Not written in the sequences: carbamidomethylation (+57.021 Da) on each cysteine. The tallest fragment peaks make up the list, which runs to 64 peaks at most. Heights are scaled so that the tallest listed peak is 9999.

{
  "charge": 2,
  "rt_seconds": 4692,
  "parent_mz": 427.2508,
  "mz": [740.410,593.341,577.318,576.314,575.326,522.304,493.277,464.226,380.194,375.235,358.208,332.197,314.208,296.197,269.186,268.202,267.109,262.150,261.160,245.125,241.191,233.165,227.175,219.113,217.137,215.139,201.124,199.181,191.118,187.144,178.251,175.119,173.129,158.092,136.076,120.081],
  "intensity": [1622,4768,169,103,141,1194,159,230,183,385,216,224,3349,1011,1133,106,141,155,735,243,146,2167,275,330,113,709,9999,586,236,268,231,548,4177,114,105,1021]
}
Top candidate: LFAFLSR
How sure: firm, 99%
Could also be: n/a
Formula: C42H64N10O9
Calculated monoisotopic mass: 852.4858 Da
Mass error: +1.5 ppm
Bonds covered: 6 of 6
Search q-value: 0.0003
Assignments: 175.12 (y1); 262.15 (y2); 375.24 (y3); 522.30 (y4); 593.34 (y5); 740.41 (y6); 261.16 (b2); 332.20 (b3); 158.09 (y1-17); 245.13 (y2-17); 358.21 (y3-17); 575.33 (y5-18); 576.31 (y5-17); 233.17 (a2); 120.08 (imm. F)

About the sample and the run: Derived from Moorella thermoacetica ATCC 39073. Sample details: strain: ATCC 39073. Digest: trypsin. Spectra were acquired by HCD fragmentation; the instrument was Orbitrap Fusion Lumos.